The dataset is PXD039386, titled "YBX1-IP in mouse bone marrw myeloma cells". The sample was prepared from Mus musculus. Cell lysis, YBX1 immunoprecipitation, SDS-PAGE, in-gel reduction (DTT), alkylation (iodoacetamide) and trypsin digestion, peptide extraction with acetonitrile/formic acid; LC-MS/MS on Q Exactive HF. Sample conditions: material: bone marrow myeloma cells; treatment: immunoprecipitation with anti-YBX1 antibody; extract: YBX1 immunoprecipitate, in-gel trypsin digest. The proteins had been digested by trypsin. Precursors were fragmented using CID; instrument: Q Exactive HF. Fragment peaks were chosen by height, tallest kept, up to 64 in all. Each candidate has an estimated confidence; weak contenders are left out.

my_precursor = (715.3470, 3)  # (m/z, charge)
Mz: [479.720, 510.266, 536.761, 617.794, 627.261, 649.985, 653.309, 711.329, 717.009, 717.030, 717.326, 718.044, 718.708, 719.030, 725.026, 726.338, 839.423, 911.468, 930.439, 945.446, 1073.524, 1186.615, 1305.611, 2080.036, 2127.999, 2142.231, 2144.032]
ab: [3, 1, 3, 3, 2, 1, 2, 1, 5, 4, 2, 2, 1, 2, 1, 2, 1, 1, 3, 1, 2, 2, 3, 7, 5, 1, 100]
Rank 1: [+57.0215]-RHEM[+15.9949]PPHIYAITDTAYR
Assignment confidence: speculative, 15%
Alternatives: RH[+57.0215]EM[+15.9949]PPHIYAITDTAYR, speculative, 15%; RHE[+57.0215]M[+15.9949]PPHIYAITDTAYR, speculative, 5%
The site of the modification is ambiguous.
Ion assignments (best match): 510.266 (y4), 726.338 (y6), 839.423 (y7), 1073.524 (y9), 1186.615 (y10), 627.261 (b4), 479.720 (b7²⁺), 617.794 (b9²⁺), 1305.611 (b10), 653.309 (b10²⁺), 2144.032 (parent)